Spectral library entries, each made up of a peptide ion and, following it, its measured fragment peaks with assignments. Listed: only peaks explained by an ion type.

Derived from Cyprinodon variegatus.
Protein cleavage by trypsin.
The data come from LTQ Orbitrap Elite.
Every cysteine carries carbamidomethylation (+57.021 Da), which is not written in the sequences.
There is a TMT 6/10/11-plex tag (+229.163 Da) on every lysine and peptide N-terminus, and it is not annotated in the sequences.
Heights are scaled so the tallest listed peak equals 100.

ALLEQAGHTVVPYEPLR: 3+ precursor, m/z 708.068
101.070 Th, 6 [Imm-Q]
102.055 Th, 7 [Imm-E]
110.071 Th, 100 [Imm-H]
158.093 Th, 4 [y(1)-NH3]
175.119 Th, 21 [y(1)]
183.149 Th, 9 [PL-CO internal]
201.124 Th, 4 [TV internal]
211.144 Th, 8 [PL internal]
221.103 Th, 8 [HT-H2O internal]
230.170 Th, 25 [whole tag]
233.128 Th, 13 [PY-CO internal]
239.114 Th, 8 [HT internal]
261.123 Th, 12 [PY internal]
271.177 Th, 8 [y(2)-NH3]
273.213 Th, 9 [a(1)]
278.125 Th, 5 [GHT-H2O internal]
296.135 Th, 4 [GHT internal]
301.207 Th, 25 [b(1)]
368.229 Th, 36 [y(3)-NH3]
385.256 Th, 36 [y(3)]
386.297 Th, 10 [a(2)]
390.166 Th, 17 [PYE internal]
414.291 Th, 42 [b(2)]
497.270 Th, 4 [y(4)-NH3]
499.382 Th, 6 [a(3)]
514.299 Th, 6 [y(4)]
527.376 Th, 46 [b(3)]
628.423 Th, 9 [a(4)]
656.418 Th, 65 [b(4)]
677.361 Th, 7 [y(5)]
756.481 Th, 13 [a(5)]
757.384 Th, 9 [y(6)-NH3]
774.414 Th, 88 [y(6)]
784.477 Th, 45 [b(5)]
827.518 Th, 5 [a(6)]
855.514 Th, 36 [b(6)]
873.482 Th, 30 [y(7)]
912.534 Th, 73 [b(7)]
972.551 Th, 34 [y(8)]
1021.598 Th, 41 [a(8)]
1049.589 Th, 22 [b(8)]
1073.599 Th, 34 [y(9)]
1122.645 Th, 10 [a(9)]
1132.630 Th, 37 [b(9)-H2O]
1150.639 Th, 18 [b(9)]
1267.668 Th, 6 [y(11)]
Match probability: 99%

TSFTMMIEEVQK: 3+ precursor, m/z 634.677
101.071 Th, 8 [Imm-Q]
102.055 Th, 14 [Imm-E]
104.053 Th, 53 [Imm-M]
230.170 Th, 48 [whole tag]
249.123 Th, 10 [FT internal]
331.219 Th, 16 [b(1)]
376.276 Th, 68 [y(1)]
418.251 Th, 15 [b(2)]
487.309 Th, 12 [y(2)-NH3]
504.334 Th, 61 [y(2)]
565.319 Th, 29 [b(3)]
603.406 Th, 18 [y(3)]
638.373 Th, 13 [a(4)]
648.357 Th, 23 [b(4)-H2O]
666.365 Th, 84 [b(4)]
732.443 Th, 30 [y(4)]
769.412 Th, 16 [a(5)]
777.888 Th, 8 [y(11)-NH3^2]
779.393 Th, 9 [b(5)-H2O]
797.406 Th, 100 [b(5)]
861.489 Th, 9 [y(5)]
928.445 Th, 33 [b(6)]
1170.567 Th, 13 [b(8)]
Match probability: 99%